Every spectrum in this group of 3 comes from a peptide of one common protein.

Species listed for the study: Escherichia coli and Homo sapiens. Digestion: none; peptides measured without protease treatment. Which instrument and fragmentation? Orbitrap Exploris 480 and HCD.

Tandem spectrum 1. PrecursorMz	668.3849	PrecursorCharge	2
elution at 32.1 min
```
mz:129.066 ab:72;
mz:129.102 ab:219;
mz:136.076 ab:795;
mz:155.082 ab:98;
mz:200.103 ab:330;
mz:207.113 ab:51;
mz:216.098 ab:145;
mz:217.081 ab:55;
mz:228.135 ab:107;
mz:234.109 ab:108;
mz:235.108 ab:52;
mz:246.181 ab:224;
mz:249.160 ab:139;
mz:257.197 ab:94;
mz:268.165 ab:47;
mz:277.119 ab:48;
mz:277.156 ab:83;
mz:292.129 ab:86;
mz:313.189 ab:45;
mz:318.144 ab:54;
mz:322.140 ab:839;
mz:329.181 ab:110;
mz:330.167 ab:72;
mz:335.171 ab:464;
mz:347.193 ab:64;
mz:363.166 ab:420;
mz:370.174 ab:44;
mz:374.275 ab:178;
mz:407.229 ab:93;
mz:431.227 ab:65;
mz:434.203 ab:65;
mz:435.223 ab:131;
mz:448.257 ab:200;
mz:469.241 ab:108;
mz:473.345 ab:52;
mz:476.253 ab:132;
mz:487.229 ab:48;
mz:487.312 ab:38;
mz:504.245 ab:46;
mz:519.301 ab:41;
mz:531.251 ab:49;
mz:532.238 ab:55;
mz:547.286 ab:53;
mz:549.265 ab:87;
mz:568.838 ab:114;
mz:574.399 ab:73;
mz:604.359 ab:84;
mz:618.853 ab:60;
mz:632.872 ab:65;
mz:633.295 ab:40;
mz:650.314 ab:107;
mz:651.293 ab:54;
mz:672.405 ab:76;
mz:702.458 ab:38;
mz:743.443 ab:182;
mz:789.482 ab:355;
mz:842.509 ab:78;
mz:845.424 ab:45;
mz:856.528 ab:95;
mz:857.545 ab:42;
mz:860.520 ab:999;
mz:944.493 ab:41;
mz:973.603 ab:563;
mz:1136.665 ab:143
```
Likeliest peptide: AGAYIASQTVKKV
ID confidence: confident, 99%
Peak identities: b2 129.066; imm. Y 136.076; b3 200.103; internal-AY-CO 207.113; internal-SQ 216.098; internal-AY 235.108; y2 246.181; internal-YI-CO 249.160; internal-KK 257.197; internal-YI 277.156; internal-GAY 292.129; internal-QTV 329.181; a4 335.171; b4 363.166; y3 374.275; internal-YIAS 435.223; a5 448.257; y4 473.345; b5 476.253; b6 547.286; y10^2 568.838; y5 574.399; y11^2 604.359; y12^2 632.872; y6 702.458; y7 789.482; y8-H2O 842.509; b9-H2O 845.424; y8 860.520; b10-H2O 944.493; y9 973.603; y10 1136.665

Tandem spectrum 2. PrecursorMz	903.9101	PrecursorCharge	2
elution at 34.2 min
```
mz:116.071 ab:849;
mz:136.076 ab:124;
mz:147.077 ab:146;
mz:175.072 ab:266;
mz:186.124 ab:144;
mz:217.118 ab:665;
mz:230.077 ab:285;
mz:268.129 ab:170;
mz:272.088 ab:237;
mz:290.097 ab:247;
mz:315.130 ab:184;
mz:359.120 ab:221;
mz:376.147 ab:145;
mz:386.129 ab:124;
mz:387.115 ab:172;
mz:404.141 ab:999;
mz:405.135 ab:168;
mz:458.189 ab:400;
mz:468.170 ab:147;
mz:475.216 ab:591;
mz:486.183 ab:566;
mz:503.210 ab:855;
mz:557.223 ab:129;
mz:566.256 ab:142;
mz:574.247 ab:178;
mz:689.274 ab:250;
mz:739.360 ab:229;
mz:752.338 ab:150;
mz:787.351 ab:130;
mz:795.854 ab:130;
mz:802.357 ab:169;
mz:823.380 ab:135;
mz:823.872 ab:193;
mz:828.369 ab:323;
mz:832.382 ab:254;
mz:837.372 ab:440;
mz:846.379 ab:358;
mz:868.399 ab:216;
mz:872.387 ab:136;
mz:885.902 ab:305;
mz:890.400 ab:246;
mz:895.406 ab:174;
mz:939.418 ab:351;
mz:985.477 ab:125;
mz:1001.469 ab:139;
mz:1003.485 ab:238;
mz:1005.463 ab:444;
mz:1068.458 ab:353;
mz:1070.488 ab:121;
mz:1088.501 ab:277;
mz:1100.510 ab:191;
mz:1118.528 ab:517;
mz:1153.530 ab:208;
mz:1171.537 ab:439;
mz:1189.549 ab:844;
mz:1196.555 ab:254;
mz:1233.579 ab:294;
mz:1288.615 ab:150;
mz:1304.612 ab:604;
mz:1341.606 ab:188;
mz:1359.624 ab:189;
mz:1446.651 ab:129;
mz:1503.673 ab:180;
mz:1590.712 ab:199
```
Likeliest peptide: SSDNVADLHEKYSGSTP
ID confidence: confident, 99%
Peak identities: y1 116.071; imm. Y 136.076; a2 147.077; b2 175.072; y2 217.118; internal-DN 230.077; b3-H2O 272.088; b3 290.097; a4 376.147; b4-H2O 386.129; b4-NH3 387.115; b4 404.141; a5 475.216; b5-NH3 486.183; b5 503.210; b6-NH3 557.223; b6 574.247; b7 689.274; y7 739.360; b14^2 752.338; b15^2 795.854; b8 802.357; b16-H2O^2 837.372; b16^2 846.379; y8 868.399; b9 939.418; y9 1005.463; b10 1068.458; b11 1196.555; y11 1233.579; y12 1304.612; b12-H2O 1341.606; b12 1359.624; b13 1446.651; b14 1503.673; b15 1590.712

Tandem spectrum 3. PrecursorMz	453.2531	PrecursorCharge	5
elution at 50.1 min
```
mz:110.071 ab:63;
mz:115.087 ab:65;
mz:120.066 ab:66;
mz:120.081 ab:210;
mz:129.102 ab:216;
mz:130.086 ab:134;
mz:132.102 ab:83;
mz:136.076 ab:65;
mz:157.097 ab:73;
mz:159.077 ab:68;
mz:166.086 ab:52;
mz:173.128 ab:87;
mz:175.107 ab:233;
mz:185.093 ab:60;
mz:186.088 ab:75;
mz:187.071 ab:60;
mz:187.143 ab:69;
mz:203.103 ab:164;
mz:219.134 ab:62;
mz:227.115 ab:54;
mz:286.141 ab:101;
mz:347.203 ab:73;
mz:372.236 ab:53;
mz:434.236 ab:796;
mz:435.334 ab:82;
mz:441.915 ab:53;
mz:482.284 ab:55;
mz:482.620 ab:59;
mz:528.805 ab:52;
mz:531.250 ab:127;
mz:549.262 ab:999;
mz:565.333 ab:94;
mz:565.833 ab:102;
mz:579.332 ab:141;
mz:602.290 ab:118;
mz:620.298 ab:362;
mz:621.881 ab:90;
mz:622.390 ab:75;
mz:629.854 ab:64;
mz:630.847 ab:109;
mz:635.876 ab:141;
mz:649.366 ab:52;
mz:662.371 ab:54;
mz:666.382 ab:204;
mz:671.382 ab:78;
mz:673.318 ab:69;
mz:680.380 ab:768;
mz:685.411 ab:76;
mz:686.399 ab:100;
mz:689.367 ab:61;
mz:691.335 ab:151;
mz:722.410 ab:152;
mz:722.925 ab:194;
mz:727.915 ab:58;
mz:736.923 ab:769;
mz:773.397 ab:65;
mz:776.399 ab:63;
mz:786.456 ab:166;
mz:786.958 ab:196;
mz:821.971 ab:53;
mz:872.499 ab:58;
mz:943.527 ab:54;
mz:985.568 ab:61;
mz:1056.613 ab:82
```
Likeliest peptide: TTTLAFKFRHGVIVAADSRAT
ID confidence: confident, 99%
Peak identities: imm. H 110.071; y1 120.066; imm. F 120.081; internal-GV-CO 129.102; internal-GV 157.097; internal-AD-CO 159.077; a2 175.107; b2-H2O 185.093; internal-AD 187.071; b2 203.103; b3-H2O 286.141; y3 347.203; y4 434.236; y5-H2O 531.250; y5 549.262; y6-H2O 602.290; y6 620.298; b11^2 630.847; b12^2 680.380; y7 691.335; b13-H2O^2 727.915; b13^2 736.923; b14^2 786.456; b14^2 13C 786.958; b15^2 821.971

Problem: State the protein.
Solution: Proteasome subunit beta type-5 (PSMB5, P28074, Homo sapiens).

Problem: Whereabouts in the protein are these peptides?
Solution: TTTLAFKFRHGVIVAADSRAT (60-80), AGAYIASQTVKKV (81-93), SSDNVADLHEKYSGSTP (247-263).

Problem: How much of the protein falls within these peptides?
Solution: The coverage comes to 51 of 263 residues, or 19%.